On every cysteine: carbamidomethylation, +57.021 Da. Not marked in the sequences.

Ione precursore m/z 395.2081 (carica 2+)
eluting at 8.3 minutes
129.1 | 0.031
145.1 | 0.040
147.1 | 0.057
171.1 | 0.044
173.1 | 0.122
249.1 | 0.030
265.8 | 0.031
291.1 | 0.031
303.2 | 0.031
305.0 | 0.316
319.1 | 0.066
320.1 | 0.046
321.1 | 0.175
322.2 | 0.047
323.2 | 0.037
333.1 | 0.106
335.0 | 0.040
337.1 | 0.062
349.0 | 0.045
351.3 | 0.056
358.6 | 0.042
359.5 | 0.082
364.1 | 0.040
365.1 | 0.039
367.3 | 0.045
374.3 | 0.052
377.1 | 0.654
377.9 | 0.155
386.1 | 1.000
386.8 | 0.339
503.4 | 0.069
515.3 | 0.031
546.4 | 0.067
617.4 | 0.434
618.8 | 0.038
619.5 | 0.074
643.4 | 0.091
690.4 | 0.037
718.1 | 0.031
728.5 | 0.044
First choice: ATNEVQK
Estimated probability: 0.99
Lower-ranked matches: nothing close
Elemental formula: C32H56N10O13; Precursor mass error: -1.5 ppm; Share of listed intensity explained: 41%
Fragment annotation: a2 at 145.1, y1 at 147.1, b2 at 173.1, y6^2+ at 359.5, y3 at 374.3, precursor-H2O^2+ at 386.1, y4 at 503.4, b5 at 515.3, y5 at 617.4, b6 at 643.4

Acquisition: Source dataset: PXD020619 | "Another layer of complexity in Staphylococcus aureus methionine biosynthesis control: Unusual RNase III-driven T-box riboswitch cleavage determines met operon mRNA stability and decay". In terms of species, the sample is from Staphylococcus aureus subsp. aureus str. Newman. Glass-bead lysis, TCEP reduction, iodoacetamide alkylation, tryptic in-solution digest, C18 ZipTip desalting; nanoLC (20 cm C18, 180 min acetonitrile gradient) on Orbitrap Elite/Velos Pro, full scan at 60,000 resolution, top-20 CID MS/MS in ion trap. Proteins were digested with trypsin. How were the ions fragmented? By CID. Fragment tolerance: 0.5 m/z.